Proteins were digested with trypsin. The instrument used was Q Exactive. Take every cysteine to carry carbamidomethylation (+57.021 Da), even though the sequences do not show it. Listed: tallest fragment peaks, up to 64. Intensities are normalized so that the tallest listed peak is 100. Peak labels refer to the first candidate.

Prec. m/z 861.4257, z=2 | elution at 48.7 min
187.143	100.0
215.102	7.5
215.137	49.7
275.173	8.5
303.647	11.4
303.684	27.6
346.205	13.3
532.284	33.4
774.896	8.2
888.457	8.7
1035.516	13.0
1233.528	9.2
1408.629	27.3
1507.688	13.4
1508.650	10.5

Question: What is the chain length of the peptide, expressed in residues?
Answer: Peptide length = 14 residues.

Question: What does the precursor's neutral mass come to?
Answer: Subtract 1.00728 from the m/z and multiply the result by 2: 1720.837 Da.

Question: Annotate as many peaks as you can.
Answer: 187.143 = a2; 215.102 = int. VD; 215.137 = b2; 275.173 = y2; 346.205 = y3; 532.284 = y4; 888.457 = y7; 1035.516 = y8; 1408.629 = y11; 1507.688 = y12

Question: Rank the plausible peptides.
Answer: TIVDEEFEQVWAQK
Probability correct: 0.99

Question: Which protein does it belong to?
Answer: sn-glycerol-3-phosphate-binding periplasmic protein UgpB (DM43_6142, A0AA88Z7A2, Burkholderia cepacia), residues 405 to 418 (shared; other genes: 7).